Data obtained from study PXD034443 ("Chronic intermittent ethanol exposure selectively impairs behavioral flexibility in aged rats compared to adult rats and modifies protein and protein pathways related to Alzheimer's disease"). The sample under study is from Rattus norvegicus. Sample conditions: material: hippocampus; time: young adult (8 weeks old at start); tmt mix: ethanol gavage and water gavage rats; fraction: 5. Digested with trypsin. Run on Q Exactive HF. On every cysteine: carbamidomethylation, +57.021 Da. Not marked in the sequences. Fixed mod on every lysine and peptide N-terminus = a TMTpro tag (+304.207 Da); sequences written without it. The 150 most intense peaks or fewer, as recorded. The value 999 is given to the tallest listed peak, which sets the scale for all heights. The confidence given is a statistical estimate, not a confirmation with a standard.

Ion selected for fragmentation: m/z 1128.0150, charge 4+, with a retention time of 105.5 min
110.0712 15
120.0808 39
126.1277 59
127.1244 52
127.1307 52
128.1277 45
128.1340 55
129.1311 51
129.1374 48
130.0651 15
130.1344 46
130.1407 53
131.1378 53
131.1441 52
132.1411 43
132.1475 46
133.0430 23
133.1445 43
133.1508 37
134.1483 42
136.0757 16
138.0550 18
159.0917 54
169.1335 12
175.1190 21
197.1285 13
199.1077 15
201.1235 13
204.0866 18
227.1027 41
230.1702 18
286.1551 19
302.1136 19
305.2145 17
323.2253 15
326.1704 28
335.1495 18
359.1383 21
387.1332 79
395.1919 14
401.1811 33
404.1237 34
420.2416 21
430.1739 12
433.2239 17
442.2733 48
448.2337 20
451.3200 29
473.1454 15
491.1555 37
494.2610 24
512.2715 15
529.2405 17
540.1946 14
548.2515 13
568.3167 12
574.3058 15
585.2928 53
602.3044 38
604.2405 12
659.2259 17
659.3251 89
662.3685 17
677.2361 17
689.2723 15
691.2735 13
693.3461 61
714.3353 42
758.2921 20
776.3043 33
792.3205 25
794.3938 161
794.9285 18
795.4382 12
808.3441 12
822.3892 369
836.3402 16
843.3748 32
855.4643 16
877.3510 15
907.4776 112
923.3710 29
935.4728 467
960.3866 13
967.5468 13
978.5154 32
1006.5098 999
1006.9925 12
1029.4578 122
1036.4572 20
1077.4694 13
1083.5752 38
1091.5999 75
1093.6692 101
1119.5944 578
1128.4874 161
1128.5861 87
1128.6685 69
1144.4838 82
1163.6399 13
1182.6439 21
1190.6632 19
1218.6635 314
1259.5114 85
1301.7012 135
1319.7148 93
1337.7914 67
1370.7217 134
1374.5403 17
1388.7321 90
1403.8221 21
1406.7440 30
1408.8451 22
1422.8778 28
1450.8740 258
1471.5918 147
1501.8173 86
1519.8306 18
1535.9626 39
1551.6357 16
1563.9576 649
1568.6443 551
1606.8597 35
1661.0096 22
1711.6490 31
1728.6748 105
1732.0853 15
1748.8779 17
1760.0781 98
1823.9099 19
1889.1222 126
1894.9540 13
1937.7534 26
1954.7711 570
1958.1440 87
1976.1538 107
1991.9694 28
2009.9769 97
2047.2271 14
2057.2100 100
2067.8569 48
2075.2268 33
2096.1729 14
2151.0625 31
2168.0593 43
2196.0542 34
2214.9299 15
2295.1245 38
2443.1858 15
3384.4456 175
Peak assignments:
y1+ 175.1190
y2+ 335.1495
y3+ 448.2337
y4+ 585.2928
y5+ 714.3353
y6+ 843.3748
y7+ 1029.4578
y8+ 1144.4838
y9+ 1259.5114
y10+ 1374.5403
y11+ 1471.5918
y12+ 1568.6443
y13+ 1728.6748
y15+ 1954.7711
y16+ 2067.8569
y17+ 2214.9299
b1+ 442.2733
b2+ 602.3044
b3+ 659.3251
b4+ 822.3892
b5+ 935.4728
b6+ 1006.5098
b7+ 1119.5944
b8+ 1218.6635
b9+ 1319.7148
b10+ 1406.7440
b11+ 1519.8306
b12+ 1606.8597
b14+ 1823.9099
b15+ 1894.9540
b16+ 2009.9769
b17+ 2196.0542
b18+ 2295.1245
y13-NH3+ 1711.6490
y15-NH3+ 1937.7534
b9-H2O+ 1301.7012
b10-H2O+ 1388.7321
b11-H2O+ 1501.8173
b12-H2O++ 794.9285
b13-H2O+ 1748.8779
b16-H2O+ 1991.9694
a2+ 574.3058
a4+ 794.3938
a5+ 907.4776
a6+ 978.5154
a7+ 1091.5999
a8+ 1190.6632
a17+ 2168.0593
int(PE-CO) 199.1077
int(VT) 201.1235
int(PE) 227.1027
int(WV) 286.1551
int(DW) 302.1136
int(PEC) 387.1332
int(DWV) 401.1811
int(CGAD) 404.1237
int(GADW) 430.1739
int(WVF) 433.2239
int(PPDDD) 540.1946
int(DWVF) 548.2515
immonium H 110.0712
immonium F 120.0808
immonium C(cam) 133.0430
immonium Y 136.0757
immonium W 159.0917
tag ion 305.2145
tag reporter 126.1277
tag reporter 127.1244
tag reporter 127.1307
tag reporter 128.1277
tag reporter 128.1340
tag reporter 129.1311
tag reporter 129.1374
tag reporter 130.1344
tag reporter 130.1407
tag reporter 131.1378
tag reporter 131.1441
tag reporter 132.1411
tag reporter 132.1475
tag reporter 133.1445
tag reporter 133.1508
tag reporter 134.1483
Leading candidate: HCGYLALVTSLSCGADWVFIPECPPDDDWEEHLCR (0.99)
Modifications: only the fixed ones
Monoisotopic mass: 4508.0295 Da
Matched intensity: 69%
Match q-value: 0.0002
From protein: ATP-dependent 6-phosphofructokinase, muscle type (Pfkm, P47858)
Protein positions: 211-245
Precursor neutral mass: 4508.031 Da
Residues the ladder does not order: C13-G14, P21-E22